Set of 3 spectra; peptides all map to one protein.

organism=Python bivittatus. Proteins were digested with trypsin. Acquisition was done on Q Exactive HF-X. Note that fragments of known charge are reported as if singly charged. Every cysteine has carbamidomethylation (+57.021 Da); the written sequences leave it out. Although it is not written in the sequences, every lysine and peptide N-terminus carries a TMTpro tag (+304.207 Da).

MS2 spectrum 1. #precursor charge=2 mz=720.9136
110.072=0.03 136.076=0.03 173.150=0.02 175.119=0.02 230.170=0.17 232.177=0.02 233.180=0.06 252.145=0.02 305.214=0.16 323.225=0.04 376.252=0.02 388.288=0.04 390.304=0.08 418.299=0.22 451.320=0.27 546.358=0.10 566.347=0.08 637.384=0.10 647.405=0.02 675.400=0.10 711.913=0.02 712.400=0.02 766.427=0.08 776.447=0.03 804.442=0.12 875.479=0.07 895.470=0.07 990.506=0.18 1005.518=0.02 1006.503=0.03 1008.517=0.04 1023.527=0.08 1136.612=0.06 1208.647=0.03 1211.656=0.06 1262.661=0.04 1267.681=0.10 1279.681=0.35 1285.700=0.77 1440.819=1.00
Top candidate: LQEEADK
Confidence: 99%
Annotation:
110.072=0.03 [?] 136.076=0.03 [?] 173.150=0.02 [?] 175.119=0.02 [?] 230.170=0.17 [?] 232.177=0.02 [?] 233.180=0.06 [?] 252.145=0.02 [?] 305.214=0.16 [cleaved tag] 323.225=0.04 [?] 376.252=0.02 [?] 388.288=0.04 [?] 390.304=0.08 [a1] 418.299=0.22 [b1] 451.320=0.27 [y1] 546.358=0.10 [b2] 566.347=0.08 [y2] 637.384=0.10 [y3] 647.405=0.02 [a3] 675.400=0.10 [b3] 711.913=0.02 [prec-H2O^2] 712.400=0.02 [prec-NH3^2] 766.427=0.08 [y4] 776.447=0.03 [a4] 804.442=0.12 [b4] 875.479=0.07 [b5] 895.470=0.07 [y5] 990.506=0.18 [b6] 1005.518=0.02 [y6-H2O] 1006.503=0.03 [y6-NH3] 1008.517=0.04 [?] 1023.527=0.08 [y6] 1136.612=0.06 [?] 1208.647=0.03 [?] 1211.656=0.06 [?] 1262.661=0.04 [?] 1267.681=0.10 [?] 1279.681=0.35 [?] 1285.700=0.77 [?] 1440.819=1.00 [prec]

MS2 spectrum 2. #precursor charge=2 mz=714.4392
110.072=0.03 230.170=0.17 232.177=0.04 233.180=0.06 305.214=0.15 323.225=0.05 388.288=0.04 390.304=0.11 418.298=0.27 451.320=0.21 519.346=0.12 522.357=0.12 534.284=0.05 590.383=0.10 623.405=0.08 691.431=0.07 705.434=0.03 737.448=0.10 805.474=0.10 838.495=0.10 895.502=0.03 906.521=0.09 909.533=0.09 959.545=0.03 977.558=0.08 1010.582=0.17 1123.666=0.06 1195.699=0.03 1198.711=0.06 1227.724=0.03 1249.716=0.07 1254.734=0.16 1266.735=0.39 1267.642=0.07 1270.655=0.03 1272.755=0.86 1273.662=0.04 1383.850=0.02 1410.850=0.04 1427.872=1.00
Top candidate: LTATNTAK
Confidence: 99%
Annotation:
110.072=0.03 [?] 230.170=0.17 [?] 232.177=0.04 [?] 233.180=0.06 [?] 305.214=0.15 [cleaved tag] 323.225=0.05 [?] 388.288=0.04 [?] 390.304=0.11 [a1] 418.298=0.27 [b1] 451.320=0.21 [y1] 519.346=0.12 [b2] 522.357=0.12 [y2] 534.284=0.05 [?] 590.383=0.10 [b3] 623.405=0.08 [y3] 691.431=0.07 [b4] 705.434=0.03 [prec-H2O^2] 737.448=0.10 [y4] 805.474=0.10 [b5] 838.495=0.10 [y5] 895.502=0.03 [?] 906.521=0.09 [b6] 909.533=0.09 [y6] 959.545=0.03 [b7-H2O] 977.558=0.08 [b7] 1010.582=0.17 [y7] 1123.666=0.06 [?] 1195.699=0.03 [?] 1198.711=0.06 [?] 1227.724=0.03 [?] 1249.716=0.07 [?] 1254.734=0.16 [?] 1266.735=0.39 [?] 1267.642=0.07 [?] 1270.655=0.03 [?] 1272.755=0.86 [?] 1273.662=0.04 [?] 1383.850=0.02 [?] 1410.850=0.04 [?] 1427.872=1.00 [prec]

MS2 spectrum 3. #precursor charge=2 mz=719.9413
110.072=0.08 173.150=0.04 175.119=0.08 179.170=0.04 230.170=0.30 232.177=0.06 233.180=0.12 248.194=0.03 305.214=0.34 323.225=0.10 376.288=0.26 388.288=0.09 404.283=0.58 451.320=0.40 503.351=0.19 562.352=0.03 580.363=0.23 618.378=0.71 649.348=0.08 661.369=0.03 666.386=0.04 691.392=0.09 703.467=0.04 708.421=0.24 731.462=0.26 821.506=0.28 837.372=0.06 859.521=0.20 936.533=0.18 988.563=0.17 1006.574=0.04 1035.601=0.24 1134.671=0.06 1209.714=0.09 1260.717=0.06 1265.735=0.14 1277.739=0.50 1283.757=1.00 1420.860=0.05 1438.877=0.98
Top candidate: VVDIQEK
Confidence: 99%
Annotation:
110.072=0.08 [?] 173.150=0.04 [?] 175.119=0.08 [?] 179.170=0.04 [?] 230.170=0.30 [?] 232.177=0.06 [?] 233.180=0.12 [?] 248.194=0.03 [?] 305.214=0.34 [cleaved tag] 323.225=0.10 [?] 376.288=0.26 [a1] 388.288=0.09 [?] 404.283=0.58 [b1] 451.320=0.40 [y1] 503.351=0.19 [b2] 562.352=0.03 [y2-H2O] 580.363=0.23 [y2] 618.378=0.71 [b3] 649.348=0.08 [?] 661.369=0.03 [?] 666.386=0.04 [?] 691.392=0.09 [y3-NH3] 703.467=0.04 [a4] 708.421=0.24 [y3] 731.462=0.26 [b4] 821.506=0.28 [y4] 837.372=0.06 [?] 859.521=0.20 [b5] 936.533=0.18 [y5] 988.563=0.17 [b6] 1006.574=0.04 [?] 1035.601=0.24 [y6] 1134.671=0.06 [?] 1209.714=0.09 [?] 1260.717=0.06 [?] 1265.735=0.14 [?] 1277.739=0.50 [?] 1283.757=1.00 [?] 1420.860=0.05 [?] 1438.877=0.98 [prec]

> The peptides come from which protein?
Nucleoprotein TPR (TPR, A0A9F2WJ05).